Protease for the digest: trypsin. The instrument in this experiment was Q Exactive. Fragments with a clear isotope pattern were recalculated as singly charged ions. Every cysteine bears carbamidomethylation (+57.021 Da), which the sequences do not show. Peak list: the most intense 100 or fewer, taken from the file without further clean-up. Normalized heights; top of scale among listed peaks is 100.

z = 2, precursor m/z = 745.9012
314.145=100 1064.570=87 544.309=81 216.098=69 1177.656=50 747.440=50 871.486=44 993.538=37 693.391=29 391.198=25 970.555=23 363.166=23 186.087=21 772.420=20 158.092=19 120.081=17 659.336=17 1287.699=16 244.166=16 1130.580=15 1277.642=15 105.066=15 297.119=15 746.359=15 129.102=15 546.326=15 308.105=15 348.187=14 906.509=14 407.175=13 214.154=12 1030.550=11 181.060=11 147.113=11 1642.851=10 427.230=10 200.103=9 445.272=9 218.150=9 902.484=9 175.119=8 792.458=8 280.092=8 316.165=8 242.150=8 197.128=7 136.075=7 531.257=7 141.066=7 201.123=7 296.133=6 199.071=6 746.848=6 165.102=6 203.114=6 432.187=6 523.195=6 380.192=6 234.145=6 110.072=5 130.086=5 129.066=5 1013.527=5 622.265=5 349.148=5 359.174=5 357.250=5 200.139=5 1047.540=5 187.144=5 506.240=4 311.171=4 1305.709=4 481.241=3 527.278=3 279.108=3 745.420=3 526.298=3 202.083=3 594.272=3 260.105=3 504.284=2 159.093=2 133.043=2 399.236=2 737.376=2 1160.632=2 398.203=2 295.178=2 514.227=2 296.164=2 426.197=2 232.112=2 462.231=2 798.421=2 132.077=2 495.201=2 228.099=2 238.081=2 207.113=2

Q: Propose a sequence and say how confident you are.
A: NAQIASNVFTNLAK - 0.99

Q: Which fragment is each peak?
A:
| m/z | ion |
|---|---|
| 120.081 | F immonium |
| 129.102 | y1-H2O |
| 130.086 | y1-NH3 |
| 147.113 | y1 |
| 158.092 | a2 |
| 186.087 | b2 |
| 200.103 | int(AQ) |
| 200.139 | y2-H2O |
| 201.123 | y2-NH3 |
| 202.083 | int(SN) |
| 214.154 | int(QI-CO) |
| 216.098 | int(TN) |
| 218.150 | y2 |
| 242.150 | int(QI) |
| 296.133 | b3-H2O |
| 297.119 | b3-NH3 |
| 314.145 | b3 |
| 363.166 | int(FTN) |
| 399.236 | a4 |
| 427.230 | b4 |
| 445.272 | y4 |
| 462.231 | int(NVFT) |
| 481.241 | b5-NH3 |
| 546.326 | y5 |
| 693.391 | y6 |
| 792.458 | y7 |
| 798.421 | b8 |
| 906.509 | y8 |
| 993.538 | y9 |
| 1047.540 | y10-NH3 |
| 1064.570 | y10 |
| 1160.632 | y11-NH3 |
| 1177.656 | y11 |
| 1287.699 | y12-H2O |
| 1305.709 | y12 |